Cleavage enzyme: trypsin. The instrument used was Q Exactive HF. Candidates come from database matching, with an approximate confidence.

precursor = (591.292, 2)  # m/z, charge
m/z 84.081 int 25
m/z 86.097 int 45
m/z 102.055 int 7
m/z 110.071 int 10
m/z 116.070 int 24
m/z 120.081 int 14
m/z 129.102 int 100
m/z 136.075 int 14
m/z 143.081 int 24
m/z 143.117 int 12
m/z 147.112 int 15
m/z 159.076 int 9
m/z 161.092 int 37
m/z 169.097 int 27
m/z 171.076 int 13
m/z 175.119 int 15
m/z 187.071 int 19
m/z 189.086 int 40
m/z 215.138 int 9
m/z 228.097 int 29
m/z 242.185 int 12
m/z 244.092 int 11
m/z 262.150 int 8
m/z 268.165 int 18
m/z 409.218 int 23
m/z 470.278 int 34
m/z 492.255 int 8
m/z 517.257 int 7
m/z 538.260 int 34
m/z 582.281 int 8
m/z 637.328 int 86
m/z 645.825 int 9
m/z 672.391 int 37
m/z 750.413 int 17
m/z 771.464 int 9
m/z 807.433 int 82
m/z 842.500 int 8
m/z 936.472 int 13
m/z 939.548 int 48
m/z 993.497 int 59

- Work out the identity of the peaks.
  * 175.119 = y_1
* 262.150 = y_2
* 409.218 = y_3
* 538.260 = y_4
* 637.328 = y_5
* 750.413 = y_6
* 807.433 = y_7
* 936.472 = y_8
* 993.497 = y_9
* 189.086 = b_2
* 171.076 = b_2-H2O
* 228.097 = b_3-H2O
* 161.092 = a_2
* 582.281 = precursor-H2O^2+
* 159.076 = int. TG
* 187.071 = int. GE
* 244.092 = int. GEG
* 86.097 = imm. L/I
* 102.055 = imm. E
* 120.081 = imm. F

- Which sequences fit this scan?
  STGEGIVEFSR [99%]
Likely co-fragmented peptide: KLPAVPESVLK (2+, m/z 590.87): y_1 147.112, b_2 242.185, y_6 672.391, y_7 771.464, y_8 842.500, y_9 939.548